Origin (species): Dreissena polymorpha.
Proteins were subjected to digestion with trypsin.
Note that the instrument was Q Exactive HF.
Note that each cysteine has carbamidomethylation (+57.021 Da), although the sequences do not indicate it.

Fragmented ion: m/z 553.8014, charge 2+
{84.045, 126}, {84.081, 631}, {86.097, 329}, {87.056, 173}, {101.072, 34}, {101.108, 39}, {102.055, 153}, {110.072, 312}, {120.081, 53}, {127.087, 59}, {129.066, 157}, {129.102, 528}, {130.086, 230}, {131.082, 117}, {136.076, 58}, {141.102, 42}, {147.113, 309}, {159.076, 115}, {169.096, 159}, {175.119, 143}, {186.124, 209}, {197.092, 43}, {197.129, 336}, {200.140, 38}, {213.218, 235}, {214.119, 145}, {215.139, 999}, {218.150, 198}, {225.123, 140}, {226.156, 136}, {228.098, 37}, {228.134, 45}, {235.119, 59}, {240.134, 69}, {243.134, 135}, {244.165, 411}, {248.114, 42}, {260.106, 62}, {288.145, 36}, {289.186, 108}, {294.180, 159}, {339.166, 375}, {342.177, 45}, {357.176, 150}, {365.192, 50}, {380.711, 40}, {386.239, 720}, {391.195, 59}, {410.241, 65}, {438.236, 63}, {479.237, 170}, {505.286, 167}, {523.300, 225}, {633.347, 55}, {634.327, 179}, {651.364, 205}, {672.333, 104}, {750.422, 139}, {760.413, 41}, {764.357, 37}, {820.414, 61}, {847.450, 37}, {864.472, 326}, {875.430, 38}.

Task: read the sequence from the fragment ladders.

The precursor, m/z 553.8014 with charge state 2+, has neutral mass 1105.588 Da.

y ladder from the C-terminus, baseline water + proton = 19.018:
y1 147.113: +128.095 = K
y2 218.150: +71.037 = A
y3 289.186: +71.036 = A
y4 386.239: +97.053 = P
y5 523.300: +137.061 = H
y6 651.364: +128.064 = Q
y7 750.422: +99.058 = V
y8 864.472: +114.050 = N
Whole peptide (MH+) minus the last y ion: 242.12 = possibly E + L/I, or K + N

b series, read from the N-terminus, beginning at a proton (1.007):
b2 243.134: +242.127 = possibly E + L/I, or K + N
b3 357.176: +114.042 = N

These singly charged ions give only part of the sequence: [242.127]NVQHPAAK.

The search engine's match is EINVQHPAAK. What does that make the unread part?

242.127 = EI (calculated 242.127)
Whole peptide: calculated 1105.588 Da, measured 1105.588.

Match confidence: 99%
Ions assigned:
m/z 215.139: a2
m/z 386.239: y4
m/z 84.081: Imm-K-NH3
m/z 129.102: y1-H2O
m/z 339.166: b3-H2O
m/z 86.097: Imm-L/I
m/z 864.472: y8
m/z 110.072: Imm-H
m/z 147.113: y1
m/z 130.086: y1-NH3
m/z 523.300: y5
m/z 186.124: int(NV-CO)
m/z 651.364: y6
m/z 218.150: y2
m/z 634.327: y6-NH3
m/z 87.056: Imm-N
m/z 479.237: int(NVQH)
m/z 169.096: int(PA)
m/z 102.055: a1
m/z 357.176: b3
m/z 214.119: int(NV)
m/z 225.123: b2-H2O
m/z 750.422: y7
m/z 243.134: b2
m/z 84.045: Imm-E-H2O
m/z 289.186: y3
m/z 240.134: int(PAA)
m/z 438.236: b4-H2O
m/z 235.119: int(HP)
m/z 365.192: int(VQH)
m/z 342.177: int(NVQ)
m/z 228.134: int(IN)
m/z 141.102: int(PA-CO)
m/z 101.108: Imm-K
m/z 200.140: y2-H2O
m/z 847.450: y8-NH3
m/z 101.072: Imm-Q